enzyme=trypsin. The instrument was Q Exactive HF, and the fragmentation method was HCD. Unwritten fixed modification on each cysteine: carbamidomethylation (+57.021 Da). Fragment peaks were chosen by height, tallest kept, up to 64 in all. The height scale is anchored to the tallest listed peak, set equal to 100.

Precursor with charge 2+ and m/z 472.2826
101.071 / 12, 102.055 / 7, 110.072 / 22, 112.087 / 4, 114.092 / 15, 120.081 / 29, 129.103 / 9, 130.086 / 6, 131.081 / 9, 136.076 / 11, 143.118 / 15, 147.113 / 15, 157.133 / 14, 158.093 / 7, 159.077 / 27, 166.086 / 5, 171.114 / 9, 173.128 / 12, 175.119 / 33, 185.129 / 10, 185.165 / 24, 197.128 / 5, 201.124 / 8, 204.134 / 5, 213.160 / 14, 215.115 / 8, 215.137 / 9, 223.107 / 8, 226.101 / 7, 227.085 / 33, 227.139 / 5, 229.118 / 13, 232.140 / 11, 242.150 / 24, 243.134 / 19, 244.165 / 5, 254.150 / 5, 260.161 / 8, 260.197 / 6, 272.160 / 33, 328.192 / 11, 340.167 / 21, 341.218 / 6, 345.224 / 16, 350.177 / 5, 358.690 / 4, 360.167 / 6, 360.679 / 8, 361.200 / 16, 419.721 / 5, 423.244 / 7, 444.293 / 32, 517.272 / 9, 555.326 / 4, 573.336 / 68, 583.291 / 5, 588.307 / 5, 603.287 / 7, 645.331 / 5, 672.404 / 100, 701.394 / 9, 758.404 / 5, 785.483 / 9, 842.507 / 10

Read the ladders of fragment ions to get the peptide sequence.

The precursor m/z of 472.2826 at charge 2+ translates to a neutral mass of 942.551 Da.

y series, read from the C-terminus, beginning at water plus a proton (19.018):
y1 175.119: +156.101 = R
y2 232.140: +57.021 = G
y3 345.224: +113.084 = L/I
y4 444.293: +99.069 = V
y5 573.336: +129.043 = E
y6 672.404: +99.068 = V
y7 785.483: +113.079 = L/I
y8 842.507: +57.024 = G
Step from the final y ion to the whole peptide (MH+): 101.05 = T

b series, read from the N-terminus, starting from a proton (1.007):
b2 159.077: +158.070 = a gap consistent with A + S, or G + T
b3 272.160: +113.083 = L/I

Spectrum assigned to TGIVEVIGR (calc. 942.550 Da). The mass differences alone cannot distinguish L from I.

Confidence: 99%
Peak assignments:
- imm(E), 102.055
- imm(R-NH3), 112.087
- a2, 131.081
- int. GI-CO, 143.118
- y1-NH3, 158.093
- b2, 159.077
- int. GI, 171.114
- y1, 175.119
- int. IV-CO, 185.165
- int. VE-CO, 201.124
- int. IV, 213.160
- y2-NH3, 215.115
- int. VE, 229.118
- y2, 232.140
- a3, 244.165
- b3-H2O, 254.150
- b3, 272.160
- y3, 345.224
- y4, 444.293
- y5-H2O, 555.326
- y5, 573.336
- y6, 672.404
- y7, 785.483
- y8, 842.507